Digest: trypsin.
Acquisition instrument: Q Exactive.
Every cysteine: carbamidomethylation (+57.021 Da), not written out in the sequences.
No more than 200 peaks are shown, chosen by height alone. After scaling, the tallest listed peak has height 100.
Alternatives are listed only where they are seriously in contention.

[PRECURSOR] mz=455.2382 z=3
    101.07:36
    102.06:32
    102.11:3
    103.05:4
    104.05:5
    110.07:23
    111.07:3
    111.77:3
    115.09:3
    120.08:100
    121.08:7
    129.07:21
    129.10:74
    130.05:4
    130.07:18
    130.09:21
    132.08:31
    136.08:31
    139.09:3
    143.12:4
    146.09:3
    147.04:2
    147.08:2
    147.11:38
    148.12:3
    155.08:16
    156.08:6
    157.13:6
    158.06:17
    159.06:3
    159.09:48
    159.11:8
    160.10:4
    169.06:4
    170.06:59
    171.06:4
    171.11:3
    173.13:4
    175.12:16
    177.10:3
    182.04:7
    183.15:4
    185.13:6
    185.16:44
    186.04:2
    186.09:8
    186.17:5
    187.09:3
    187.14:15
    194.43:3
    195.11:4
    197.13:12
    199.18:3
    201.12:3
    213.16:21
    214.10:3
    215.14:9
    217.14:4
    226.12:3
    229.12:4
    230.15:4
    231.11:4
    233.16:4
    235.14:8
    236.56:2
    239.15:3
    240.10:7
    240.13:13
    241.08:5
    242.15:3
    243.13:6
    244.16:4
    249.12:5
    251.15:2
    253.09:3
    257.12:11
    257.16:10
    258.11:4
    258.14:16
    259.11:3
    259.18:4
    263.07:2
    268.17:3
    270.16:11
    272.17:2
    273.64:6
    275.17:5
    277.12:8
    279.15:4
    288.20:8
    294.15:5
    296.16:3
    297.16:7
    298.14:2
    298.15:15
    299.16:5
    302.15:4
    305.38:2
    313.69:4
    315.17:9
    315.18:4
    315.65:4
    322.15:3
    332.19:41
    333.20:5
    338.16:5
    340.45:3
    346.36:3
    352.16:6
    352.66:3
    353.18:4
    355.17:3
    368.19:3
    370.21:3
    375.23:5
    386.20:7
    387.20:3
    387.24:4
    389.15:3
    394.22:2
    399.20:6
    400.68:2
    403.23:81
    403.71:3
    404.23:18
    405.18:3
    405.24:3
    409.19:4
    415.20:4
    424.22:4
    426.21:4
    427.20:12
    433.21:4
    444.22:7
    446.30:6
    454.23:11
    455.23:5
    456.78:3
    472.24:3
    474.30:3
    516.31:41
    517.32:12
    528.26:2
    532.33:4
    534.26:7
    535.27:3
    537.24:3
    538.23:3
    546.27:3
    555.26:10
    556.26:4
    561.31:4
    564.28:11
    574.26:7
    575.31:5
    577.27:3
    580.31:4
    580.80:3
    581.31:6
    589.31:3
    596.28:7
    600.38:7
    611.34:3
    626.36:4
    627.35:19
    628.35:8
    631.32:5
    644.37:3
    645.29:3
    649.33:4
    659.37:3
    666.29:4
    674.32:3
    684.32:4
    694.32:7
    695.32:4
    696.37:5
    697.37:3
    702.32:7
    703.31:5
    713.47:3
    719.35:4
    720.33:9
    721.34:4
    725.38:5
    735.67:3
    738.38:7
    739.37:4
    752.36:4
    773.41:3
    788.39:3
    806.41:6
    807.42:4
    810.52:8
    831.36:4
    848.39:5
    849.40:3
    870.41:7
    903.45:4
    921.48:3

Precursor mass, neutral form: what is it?
Neutral mass: 1362.693 Da; formula: (m/z − 1.00728) × 3.

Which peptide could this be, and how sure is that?
WKEFEQLAGQK (0.99)

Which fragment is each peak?
mz,ion
101.07,immonium Q
102.06,immonium E
120.08,immonium F
121.08,immonium F iso1
129.10,y(1)-H2O+
130.09,y(1)-NH3+
147.11,y(1)+
148.12,y(1)+ iso1
159.09,immonium W
160.10,immonium W iso1
242.15,int. LAG
257.12,int. AGQ
257.16,y(2)-H2O+
258.14,y(2)-NH3+
275.17,y(2)+
298.15,b(2)-NH3+
299.16,b(2)-NH3+ iso1
315.17,y(3)-NH3+
315.18,b(2)+
332.19,y(3)+
333.20,y(3)+ iso1
352.16,b(5)-NH3++
352.66,b(5)-NH3++ iso1
370.21,int. QLAG
386.20,y(4)-NH3+
403.23,y(4)+
404.23,y(4)+ iso1
405.18,int. FEQ
405.24,y(4)+ iso2
426.21,b(3)-H2O+
427.20,b(3)-NH3+
444.22,b(3)+
472.24,b(7)-H2O++
516.31,y(5)+
517.32,y(5)+ iso1
534.26,int. KEFE
574.26,b(4)-NH3+
580.31,y(10)-H2O++
580.80,y(10)-NH3++
589.31,y(10)++
627.35,y(6)-NH3+
628.35,y(6)-NH3+ iso1
644.37,y(6)+
702.32,b(5)-H2O+
703.31,b(5)-NH3+
720.33,b(5)+
721.34,b(5)+ iso1
773.41,y(7)+
831.36,b(6)-NH3+
848.39,b(6)+
849.40,b(6)+ iso1
903.45,y(8)-NH3+